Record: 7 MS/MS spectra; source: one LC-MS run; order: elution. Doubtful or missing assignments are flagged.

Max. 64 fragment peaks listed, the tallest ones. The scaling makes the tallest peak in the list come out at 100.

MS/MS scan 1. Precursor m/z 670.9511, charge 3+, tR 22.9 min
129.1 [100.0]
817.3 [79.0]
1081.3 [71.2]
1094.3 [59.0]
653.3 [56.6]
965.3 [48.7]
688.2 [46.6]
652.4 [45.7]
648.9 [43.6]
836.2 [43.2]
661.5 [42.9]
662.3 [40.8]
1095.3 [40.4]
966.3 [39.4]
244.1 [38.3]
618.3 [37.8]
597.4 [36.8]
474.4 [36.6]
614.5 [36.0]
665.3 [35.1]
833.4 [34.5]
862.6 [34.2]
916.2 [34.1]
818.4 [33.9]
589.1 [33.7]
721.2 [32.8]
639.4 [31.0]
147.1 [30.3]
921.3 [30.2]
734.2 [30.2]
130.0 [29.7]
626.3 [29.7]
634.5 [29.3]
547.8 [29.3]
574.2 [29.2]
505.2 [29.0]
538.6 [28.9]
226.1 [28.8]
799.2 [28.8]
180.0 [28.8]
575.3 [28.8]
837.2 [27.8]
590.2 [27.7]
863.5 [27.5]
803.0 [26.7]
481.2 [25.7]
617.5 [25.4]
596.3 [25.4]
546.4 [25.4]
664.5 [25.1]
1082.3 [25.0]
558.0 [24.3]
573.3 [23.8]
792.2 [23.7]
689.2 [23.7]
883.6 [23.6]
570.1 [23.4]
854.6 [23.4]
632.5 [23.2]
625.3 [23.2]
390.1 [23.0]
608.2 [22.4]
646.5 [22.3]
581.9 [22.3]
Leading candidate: DKDDDVEVEEDSEDKDK picked at isotope +1 (almost certain)
Theoretical neutral mass: 2008.8233 Da | Backbone bonds with an ion: 13 of 16 | Taxon: Exaiptasia diaphana | Order not shown by the fragments: S12-E13, K15-D16
Explained peaks:
129.1 [100.0] (y1-H2O)
817.3 [79.0] (b7)
1081.3 [71.2] (?)
1094.3 [59.0] (y9)
653.3 [56.6] (?)
965.3 [48.7] (y8)
688.2 [46.6] (b6)
652.4 [45.7] (?)
648.9 [43.6] (?)
836.2 [43.2] (y7)
661.5 [42.9] (y11++)
662.3 [40.8] (?)
1095.3 [40.4] (y9 isotope)
966.3 [39.4] (?)
244.1 [38.3] (b2)
618.3 [37.8] (?)
597.4 [36.8] (y10++)
474.4 [36.6] (?)
614.5 [36.0] (?)
665.3 [35.1] (?)
833.4 [34.5] (?)
862.6 [34.2] (?)
916.2 [34.1] (b8)
818.4 [33.9] (b7 isotope)
589.1 [33.7] (b5)
721.2 [32.8] (y6)
639.4 [31.0] (?)
147.1 [30.3] (y1)
921.3 [30.2] (?)
734.2 [30.2] (?)
130.0 [29.7] (?)
626.3 [29.7] (?)
634.5 [29.3] (?)
547.8 [29.3] (y9++)
574.2 [29.2] (?)
505.2 [29.0] (y4)
538.6 [28.9] (?)
226.1 [28.8] (b2-H2O)
799.2 [28.8] (b7-H2O)
180.0 [28.8] (b3++)
575.3 [28.8] (?)
837.2 [27.8] (y7 isotope)
590.2 [27.7] (?)
863.5 [27.5] (?)
803.0 [26.7] (?)
481.2 [25.7] (?)
617.5 [25.4] (?)
596.3 [25.4] (?)
546.4 [25.4] (?)
664.5 [25.1] (p-H2O+++)
1082.3 [25.0] (?)
558.0 [24.3] (?)
573.3 [23.8] (?)
792.2 [23.7] (?)
689.2 [23.7] (b6 isotope)
883.6 [23.6] (y15++)
570.1 [23.4] (?)
854.6 [23.4] (?)
632.5 [23.2] (y16+++)
625.3 [23.2] (?)
390.1 [23.0] (y3)
608.2 [22.4] (?)
646.5 [22.3] (?)
581.9 [22.3] (?)

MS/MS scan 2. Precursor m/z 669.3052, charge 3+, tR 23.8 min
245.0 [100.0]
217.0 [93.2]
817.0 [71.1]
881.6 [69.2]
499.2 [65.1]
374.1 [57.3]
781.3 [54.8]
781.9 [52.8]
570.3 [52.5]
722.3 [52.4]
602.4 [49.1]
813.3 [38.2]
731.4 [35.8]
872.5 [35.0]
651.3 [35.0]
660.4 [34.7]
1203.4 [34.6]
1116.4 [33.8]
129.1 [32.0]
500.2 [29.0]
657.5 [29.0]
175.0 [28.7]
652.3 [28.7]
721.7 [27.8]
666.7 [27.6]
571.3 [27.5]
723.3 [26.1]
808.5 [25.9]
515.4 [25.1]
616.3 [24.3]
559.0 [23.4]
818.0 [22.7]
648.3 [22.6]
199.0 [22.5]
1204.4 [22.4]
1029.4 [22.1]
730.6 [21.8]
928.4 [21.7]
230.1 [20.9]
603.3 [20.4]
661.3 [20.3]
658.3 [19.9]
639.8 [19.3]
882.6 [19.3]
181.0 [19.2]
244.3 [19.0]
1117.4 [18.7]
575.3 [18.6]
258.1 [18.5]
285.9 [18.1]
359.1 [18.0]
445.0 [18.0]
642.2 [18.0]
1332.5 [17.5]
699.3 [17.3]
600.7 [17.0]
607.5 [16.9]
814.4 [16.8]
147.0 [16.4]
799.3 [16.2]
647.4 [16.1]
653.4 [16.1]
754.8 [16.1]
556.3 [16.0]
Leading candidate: DEEATQESSTDNEAPVKR (almost certain)
Theoretical neutral mass: 2004.8872 Da | Backbone bonds with an ion: 13 of 17 | Taxon: Exaiptasia diaphana | Order not shown by the fragments: D1-E2, T5-Q6, P15-K17
Explained peaks:
245.0 [100.0] (b2)
217.0 [93.2] (a2)
817.0 [71.1] (y15++)
881.6 [69.2] (y16++)
499.2 [65.1] (y4)
374.1 [57.3] (b3)
781.3 [54.8] (y14++)
781.9 [52.8] (?)
570.3 [52.5] (y5)
722.3 [52.4] (?)
602.4 [49.1] (y11++)
813.3 [38.2] (y7)
731.4 [35.8] (?)
872.5 [35.0] (?)
651.3 [35.0] (?)
660.4 [34.7] (?)
1203.4 [34.6] (y11)
1116.4 [33.8] (y10)
129.1 [32.0] (?)
500.2 [29.0] (y4 isotope)
657.5 [29.0] (?)
175.0 [28.7] (y1)
652.3 [28.7] (?)
721.7 [27.8] (?)
666.7 [27.6] (y12++)
571.3 [27.5] (?)
723.3 [26.1] (?)
808.5 [25.9] (?)
515.4 [25.1] (y9++)
616.3 [24.3] (?)
559.0 [23.4] (y10++)
818.0 [22.7] (?)
648.3 [22.6] (?)
199.0 [22.5] (?)
1204.4 [22.4] (y11 isotope)
1029.4 [22.1] (y9)
730.6 [21.8] (?)
928.4 [21.7] (y8)
230.1 [20.9] (?)
603.3 [20.4] (?)
661.3 [20.3] (?)
658.3 [19.9] (?)
639.8 [19.3] (?)
882.6 [19.3] (?)
181.0 [19.2] (?)
244.3 [19.0] (?)
1117.4 [18.7] (y10 isotope)
575.3 [18.6] (?)
258.1 [18.5] (?)
285.9 [18.1] (?)
359.1 [18.0] (?)
445.0 [18.0] (b4 or y12+++)
642.2 [18.0] (?)
1332.5 [17.5] (y12)
699.3 [17.3] (y6)
600.7 [17.0] (?)
607.5 [16.9] (?)
814.4 [16.8] (y7 isotope)
147.0 [16.4] (?)
799.3 [16.2] (?)
647.4 [16.1] (?)
653.4 [16.1] (?)
754.8 [16.1] (?)
556.3 [16.0] (?)

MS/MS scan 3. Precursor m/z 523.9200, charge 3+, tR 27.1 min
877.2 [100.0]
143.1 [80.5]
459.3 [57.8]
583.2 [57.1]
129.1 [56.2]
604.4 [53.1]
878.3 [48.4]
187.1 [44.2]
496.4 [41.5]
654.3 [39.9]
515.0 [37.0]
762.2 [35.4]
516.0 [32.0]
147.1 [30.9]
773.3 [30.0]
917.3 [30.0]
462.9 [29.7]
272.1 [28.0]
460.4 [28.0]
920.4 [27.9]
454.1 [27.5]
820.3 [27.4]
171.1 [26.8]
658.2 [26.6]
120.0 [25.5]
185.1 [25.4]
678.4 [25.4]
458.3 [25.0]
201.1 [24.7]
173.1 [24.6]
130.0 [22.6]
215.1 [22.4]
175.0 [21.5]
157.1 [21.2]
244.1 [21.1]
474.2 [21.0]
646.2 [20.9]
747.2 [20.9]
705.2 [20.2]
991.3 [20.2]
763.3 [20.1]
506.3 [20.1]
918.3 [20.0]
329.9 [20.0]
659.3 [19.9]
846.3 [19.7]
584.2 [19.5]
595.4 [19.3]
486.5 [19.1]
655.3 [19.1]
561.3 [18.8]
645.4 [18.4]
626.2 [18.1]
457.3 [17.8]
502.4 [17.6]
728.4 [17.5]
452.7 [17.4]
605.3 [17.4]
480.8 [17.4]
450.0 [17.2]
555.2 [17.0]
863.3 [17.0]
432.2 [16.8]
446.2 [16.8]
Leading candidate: LTM[+15.9949]SEAFDSNGKPR picked at isotope +1 (almost certain)
Theoretical neutral mass: 1567.7301 Da | Backbone bonds with an ion: 10 of 13 | Taxon: Exaiptasia diaphana | Order not shown by the fragments: S4-E5, S9-N10, G11-K12
Explained peaks:
877.2 [100.0] (?)
143.1 [80.5] (?)
459.3 [57.8] (?)
583.2 [57.1] (?)
129.1 [56.2] (?)
604.4 [53.1] (y11++)
878.3 [48.4] (?)
187.1 [44.2] (a2)
496.4 [41.5] (y9++)
654.3 [39.9] (?)
515.0 [37.0] (?)
762.2 [35.4] (?)
516.0 [32.0] (?)
147.1 [30.9] (?)
773.3 [30.0] (y7)
917.3 [30.0] (?)
462.9 [29.7] (?)
272.1 [28.0] (y2)
460.4 [28.0] (?)
920.4 [27.9] (y8)
454.1 [27.5] (?)
820.3 [27.4] (?)
171.1 [26.8] (?)
658.2 [26.6] (y6)
120.0 [25.5] (imm(F))
185.1 [25.4] (?)
678.4 [25.4] (?)
458.3 [25.0] (?)
201.1 [24.7] (?)
173.1 [24.6] (?)
130.0 [22.6] (?)
215.1 [22.4] (b2)
175.0 [21.5] (y1)
157.1 [21.2] (y1-H2O)
244.1 [21.1] (?)
474.2 [21.0] (?)
646.2 [20.9] (?)
747.2 [20.9] (?)
705.2 [20.2] (?)
991.3 [20.2] (y9)
763.3 [20.1] (?)
506.3 [20.1] (?)
918.3 [20.0] (?)
329.9 [20.0] (y6++)
659.3 [19.9] (?)
846.3 [19.7] (?)
584.2 [19.5] (?)
595.4 [19.3] (?)
486.5 [19.1] (?)
655.3 [19.1] (?)
561.3 [18.8] (?)
645.4 [18.4] (?)
626.2 [18.1] (?)
457.3 [17.8] (y4)
502.4 [17.6] (?)
728.4 [17.5] (y13++)
452.7 [17.4] (?)
605.3 [17.4] (?)
480.8 [17.4] (?)
450.0 [17.2] (?)
555.2 [17.0] (?)
863.3 [17.0] (?)
432.2 [16.8] (?)
446.2 [16.8] (?)

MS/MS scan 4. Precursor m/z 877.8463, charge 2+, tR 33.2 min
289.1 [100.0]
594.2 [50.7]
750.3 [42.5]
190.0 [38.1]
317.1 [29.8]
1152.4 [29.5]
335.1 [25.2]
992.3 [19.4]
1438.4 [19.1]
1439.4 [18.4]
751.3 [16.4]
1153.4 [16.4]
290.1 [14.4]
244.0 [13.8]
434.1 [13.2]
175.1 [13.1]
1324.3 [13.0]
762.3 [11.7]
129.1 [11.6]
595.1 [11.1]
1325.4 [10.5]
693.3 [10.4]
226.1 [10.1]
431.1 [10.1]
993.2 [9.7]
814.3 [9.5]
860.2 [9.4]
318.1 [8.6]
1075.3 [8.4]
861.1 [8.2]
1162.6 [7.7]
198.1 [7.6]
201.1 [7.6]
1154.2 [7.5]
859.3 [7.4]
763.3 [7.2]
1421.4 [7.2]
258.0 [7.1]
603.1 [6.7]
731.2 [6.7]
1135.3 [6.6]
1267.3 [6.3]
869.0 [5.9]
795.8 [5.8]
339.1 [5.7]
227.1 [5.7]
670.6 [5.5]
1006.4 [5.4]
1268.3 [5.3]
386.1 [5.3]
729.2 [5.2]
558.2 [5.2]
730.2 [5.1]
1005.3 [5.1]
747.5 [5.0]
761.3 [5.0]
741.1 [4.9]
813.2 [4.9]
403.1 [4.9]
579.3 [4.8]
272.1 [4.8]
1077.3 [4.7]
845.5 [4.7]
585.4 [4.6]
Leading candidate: [+57.0215]-C[+57.0215]VNGDC[+57.0215]NQGVC[+57.0215]VC[+57.0215]R (more likely than not)
Explained peaks:
289.1 [100.0] (a2)
594.2 [50.7] (y4)
750.3 [42.5] (y6)
190.0 [38.1] (a1)
317.1 [29.8] (b2)
1152.4 [29.5] (y9)
335.1 [25.2] (y2)
992.3 [19.4] (y8)
1438.4 [19.1] (y12)
1439.4 [18.4] (y12 isotope)
751.3 [16.4] (y6 isotope)
1153.4 [16.4] (y9 isotope)
290.1 [14.4] (?)
244.0 [13.8] (?)
434.1 [13.2] (y3)
175.1 [13.1] (y1)
1324.3 [13.0] (y11)
762.3 [11.7] (?)
129.1 [11.6] (?)
595.1 [11.1] (y4 isotope)
1325.4 [10.5] (y11 isotope)
693.3 [10.4] (y5)
226.1 [10.1] (?)
431.1 [10.1] (b3)
993.2 [9.7] (y8 isotope)
814.3 [9.5] (?)
860.2 [9.4] (b7-NH3)
318.1 [8.6] (?)
1075.3 [8.4] (?)
861.1 [8.2] (?)
1162.6 [7.7] (?)
198.1 [7.6] (?)
201.1 [7.6] (?)
1154.2 [7.5] (?)
859.3 [7.4] (b7-H2O)
763.3 [7.2] (?)
1421.4 [7.2] (y12-NH3)
258.0 [7.1] (?)
603.1 [6.7] (b5)
731.2 [6.7] (?)
1135.3 [6.6] (y9-NH3)
1267.3 [6.3] (y10)
869.0 [5.9] (?)
795.8 [5.8] (?)
339.1 [5.7] (?)
227.1 [5.7] (?)
670.6 [5.5] (?)
1006.4 [5.4] (?)
1268.3 [5.3] (y10 isotope)
386.1 [5.3] (?)
729.2 [5.2] (?)
558.2 [5.2] (?)
730.2 [5.1] (?)
1005.3 [5.1] (b8)
747.5 [5.0] (?)
761.3 [5.0] (?)
741.1 [4.9] (?)
813.2 [4.9] (?)
403.1 [4.9] (a3)
579.3 [4.8] (?)
272.1 [4.8] (?)
1077.3 [4.7] (?)
845.5 [4.7] (?)
585.4 [4.6] (?)

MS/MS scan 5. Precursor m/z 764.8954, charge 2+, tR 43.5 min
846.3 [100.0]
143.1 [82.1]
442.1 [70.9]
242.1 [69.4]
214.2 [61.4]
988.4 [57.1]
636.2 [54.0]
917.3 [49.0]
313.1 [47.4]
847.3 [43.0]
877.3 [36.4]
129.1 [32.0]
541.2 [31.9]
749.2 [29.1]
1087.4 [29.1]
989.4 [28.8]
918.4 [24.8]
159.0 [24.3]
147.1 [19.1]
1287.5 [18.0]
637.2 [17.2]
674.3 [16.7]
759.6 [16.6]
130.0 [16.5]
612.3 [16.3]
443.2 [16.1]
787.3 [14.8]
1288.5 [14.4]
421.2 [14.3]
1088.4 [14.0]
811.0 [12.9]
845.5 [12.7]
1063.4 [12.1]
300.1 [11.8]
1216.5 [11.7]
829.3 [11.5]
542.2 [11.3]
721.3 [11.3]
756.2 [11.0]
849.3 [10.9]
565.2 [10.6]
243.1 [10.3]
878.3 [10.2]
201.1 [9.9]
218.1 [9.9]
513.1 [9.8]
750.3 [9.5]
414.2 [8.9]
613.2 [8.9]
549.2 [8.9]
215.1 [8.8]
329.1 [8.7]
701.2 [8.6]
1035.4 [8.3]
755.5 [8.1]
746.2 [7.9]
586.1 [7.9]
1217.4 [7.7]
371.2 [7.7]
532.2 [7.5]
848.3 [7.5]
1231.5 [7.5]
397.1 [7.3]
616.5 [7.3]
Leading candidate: [+57.0215]-IAAEVAAPISQC[+57.0215]NK (more likely than not)
Explained peaks:
846.3 [100.0] (y7)
143.1 [82.1] (a1)
442.1 [70.9] (b4)
242.1 [69.4] (b2)
214.2 [61.4] (a2)
988.4 [57.1] (y9)
636.2 [54.0] (y5)
917.3 [49.0] (y8)
313.1 [47.4] (b3)
847.3 [43.0] (y7 isotope)
877.3 [36.4] (?)
129.1 [32.0] (y1-H2O)
541.2 [31.9] (b5)
749.2 [29.1] (y6)
1087.4 [29.1] (y10)
989.4 [28.8] (y9 isotope)
918.4 [24.8] (y8 isotope)
159.0 [24.3] (?)
147.1 [19.1] (y1)
1287.5 [18.0] (y12)
637.2 [17.2] (y5 isotope)
674.3 [16.7] (?)
759.6 [16.6] (?)
130.0 [16.5] (?)
612.3 [16.3] (b6)
443.2 [16.1] (b4 isotope)
787.3 [14.8] (?)
1288.5 [14.4] (y12 isotope)
421.2 [14.3] (y3)
1088.4 [14.0] (y10 isotope)
811.0 [12.9] (?)
845.5 [12.7] (?)
1063.4 [12.1] (?)
300.1 [11.8] (?)
1216.5 [11.7] (y11)
829.3 [11.5] (y7-NH3)
542.2 [11.3] (b5 isotope)
721.3 [11.3] (?)
756.2 [11.0] (?)
849.3 [10.9] (?)
565.2 [10.6] (?)
243.1 [10.3] (?)
878.3 [10.2] (?)
201.1 [9.9] (?)
218.1 [9.9] (?)
513.1 [9.8] (a5)
750.3 [9.5] (y6 isotope)
414.2 [8.9] (a4)
613.2 [8.9] (?)
549.2 [8.9] (y4)
215.1 [8.8] (?)
329.1 [8.7] (?)
701.2 [8.6] (?)
1035.4 [8.3] (?)
755.5 [8.1] (?)
746.2 [7.9] (?)
586.1 [7.9] (?)
1217.4 [7.7] (y11 isotope)
371.2 [7.7] (?)
532.2 [7.5] (y4-NH3)
848.3 [7.5] (?)
1231.5 [7.5] (?)
397.1 [7.3] (?)
616.5 [7.3] (?)

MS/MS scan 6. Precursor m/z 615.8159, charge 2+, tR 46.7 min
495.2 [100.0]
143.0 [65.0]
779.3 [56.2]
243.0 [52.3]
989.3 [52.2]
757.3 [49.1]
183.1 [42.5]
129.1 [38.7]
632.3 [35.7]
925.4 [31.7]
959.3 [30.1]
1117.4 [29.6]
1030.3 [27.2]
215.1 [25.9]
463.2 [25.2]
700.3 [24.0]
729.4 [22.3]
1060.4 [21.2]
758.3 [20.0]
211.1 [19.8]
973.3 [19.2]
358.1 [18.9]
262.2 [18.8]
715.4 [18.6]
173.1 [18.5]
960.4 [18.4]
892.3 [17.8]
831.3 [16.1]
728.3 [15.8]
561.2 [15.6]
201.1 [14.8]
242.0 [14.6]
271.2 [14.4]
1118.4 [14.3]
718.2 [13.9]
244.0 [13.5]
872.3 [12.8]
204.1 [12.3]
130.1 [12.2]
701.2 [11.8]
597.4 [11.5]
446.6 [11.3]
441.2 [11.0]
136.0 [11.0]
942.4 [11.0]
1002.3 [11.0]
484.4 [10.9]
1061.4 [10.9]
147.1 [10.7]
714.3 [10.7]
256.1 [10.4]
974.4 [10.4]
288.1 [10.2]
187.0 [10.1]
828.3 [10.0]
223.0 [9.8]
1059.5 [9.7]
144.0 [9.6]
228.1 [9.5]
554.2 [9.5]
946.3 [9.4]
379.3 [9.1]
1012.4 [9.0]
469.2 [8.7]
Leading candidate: ISGTDPED[+57.0215]VIK (about even); or ISGTDPE[+57.0215]DVIK (less likely)
Explained peaks (first sequence):
495.2 [100.0] (?)
143.0 [65.0] (?)
779.3 [56.2] (?)
243.0 [52.3] (y2-NH3)
989.3 [52.2] (?)
757.3 [49.1] (y6)
183.1 [42.5] (b2-H2O)
129.1 [38.7] (y1-H2O)
632.3 [35.7] (?)
925.4 [31.7] (?)
959.3 [30.1] (?)
1117.4 [29.6] (y10)
1030.3 [27.2] (y9)
215.1 [25.9] (?)
463.2 [25.2] (?)
700.3 [24.0] (b7)
729.4 [22.3] (?)
1060.4 [21.2] (?)
758.3 [20.0] (y6 isotope)
211.1 [19.8] (?)
973.3 [19.2] (y8)
358.1 [18.9] (?)
262.2 [18.8] (?)
715.4 [18.6] (?)
173.1 [18.5] (a2)
960.4 [18.4] (?)
892.3 [17.8] (?)
831.3 [16.1] (?)
728.3 [15.8] (?)
561.2 [15.6] (?)
201.1 [14.8] (b2)
242.0 [14.6] (y2-H2O)
271.2 [14.4] (?)
1118.4 [14.3] (y10 isotope)
718.2 [13.9] (?)
244.0 [13.5] (?)
872.3 [12.8] (b8 or y7)
204.1 [12.3] (?)
130.1 [12.2] (?)
701.2 [11.8] (b7 isotope)
597.4 [11.5] (?)
446.6 [11.3] (?)
441.2 [11.0] (?)
136.0 [11.0] (?)
942.4 [11.0] (?)
1002.3 [11.0] (?)
484.4 [10.9] (?)
1061.4 [10.9] (?)
147.1 [10.7] (y1)
714.3 [10.7] (?)
256.1 [10.4] (?)
974.4 [10.4] (y8 isotope)
288.1 [10.2] (?)
187.0 [10.1] (?)
828.3 [10.0] (?)
223.0 [9.8] (?)
1059.5 [9.7] (?)
144.0 [9.6] (?)
228.1 [9.5] (?)
554.2 [9.5] (?)
946.3 [9.4] (?)
379.3 [9.1] (y6++)
1012.4 [9.0] (y9-H2O)
469.2 [8.7] (?)

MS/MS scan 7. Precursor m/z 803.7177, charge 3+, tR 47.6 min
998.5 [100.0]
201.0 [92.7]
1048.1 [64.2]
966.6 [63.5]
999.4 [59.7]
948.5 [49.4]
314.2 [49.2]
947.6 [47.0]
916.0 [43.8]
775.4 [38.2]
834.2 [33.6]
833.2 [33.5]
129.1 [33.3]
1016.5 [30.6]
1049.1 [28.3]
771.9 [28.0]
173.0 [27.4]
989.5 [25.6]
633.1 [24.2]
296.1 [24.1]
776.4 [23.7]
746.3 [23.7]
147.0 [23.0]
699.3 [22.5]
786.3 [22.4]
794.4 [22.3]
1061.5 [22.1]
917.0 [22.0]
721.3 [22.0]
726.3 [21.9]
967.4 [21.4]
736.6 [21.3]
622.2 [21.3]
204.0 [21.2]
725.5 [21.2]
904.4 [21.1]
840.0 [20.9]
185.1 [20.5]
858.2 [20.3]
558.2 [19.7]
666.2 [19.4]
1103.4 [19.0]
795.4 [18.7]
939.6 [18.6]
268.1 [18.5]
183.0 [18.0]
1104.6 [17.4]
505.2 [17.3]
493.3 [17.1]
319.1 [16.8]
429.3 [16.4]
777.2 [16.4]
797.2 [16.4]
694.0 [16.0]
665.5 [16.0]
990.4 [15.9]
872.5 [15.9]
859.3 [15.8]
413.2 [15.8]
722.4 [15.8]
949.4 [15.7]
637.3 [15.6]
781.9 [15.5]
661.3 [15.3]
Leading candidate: EAIVTSEEVGKDYEHVEAM[+15.9949]QK picked at isotope +1 (almost certain)
Theoretical neutral mass: 2407.1213 Da | Backbone bonds with an ion: 13 of 20 | Taxon: Exaiptasia diaphana | Order not shown by the fragments: E1-A2, V9-K11, D12-E14, A18-Q20
Explained peaks:
998.5 [100.0] (y17++)
201.0 [92.7] (b2)
1048.1 [64.2] (y18++)
966.6 [63.5] (?)
999.4 [59.7] (?)
948.5 [49.4] (?)
314.2 [49.2] (b3)
947.6 [47.0] (y16++)
916.0 [43.8] (?)
775.4 [38.2] (y13++)
834.2 [33.6] (?)
833.2 [33.5] (?)
129.1 [33.3] (y1-H2O)
1016.5 [30.6] (?)
1049.1 [28.3] (?)
771.9 [28.0] (?)
173.0 [27.4] (a2)
989.5 [25.6] (?)
633.1 [24.2] (y10++)
296.1 [24.1] (b3-H2O)
776.4 [23.7] (?)
746.3 [23.7] (?)
147.0 [23.0] (y1)
699.3 [22.5] (y18+++)
786.3 [22.4] (?)
794.4 [22.3] (?)
1061.5 [22.1] (?)
917.0 [22.0] (?)
721.3 [22.0] (y6)
726.3 [21.9] (?)
967.4 [21.4] (?)
736.6 [21.3] (?)
622.2 [21.3] (y5)
204.0 [21.2] (?)
725.5 [21.2] (?)
904.4 [21.1] (y15++)
840.0 [20.9] (y14++)
185.1 [20.5] (?)
858.2 [20.3] (y7)
558.2 [19.7] (?)
666.2 [19.4] (y17+++)
1103.4 [19.0] (?)
795.4 [18.7] (?)
939.6 [18.6] (?)
268.1 [18.5] (?)
183.0 [18.0] (b2-H2O)
1104.6 [17.4] (?)
505.2 [17.3] (?)
493.3 [17.1] (y4)
319.1 [16.8] (?)
429.3 [16.4] (?)
777.2 [16.4] (?)
797.2 [16.4] (?)
694.0 [16.0] (?)
665.5 [16.0] (?)
990.4 [15.9] (?)
872.5 [15.9] (?)
859.3 [15.8] (?)
413.2 [15.8] (b4)
722.4 [15.8] (?)
949.4 [15.7] (?)
637.3 [15.6] (?)
781.9 [15.5] (?)
661.3 [15.3] (?)

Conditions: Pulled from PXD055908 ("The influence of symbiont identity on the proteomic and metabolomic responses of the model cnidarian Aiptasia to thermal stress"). Organism of origin: Exaiptasia diaphana. Protein cleavage by trypsin. Acquisition details: instrument Orbitrap Fusion Lumos, fragmentation HCD. Fragment tolerance: 0.5 m/z.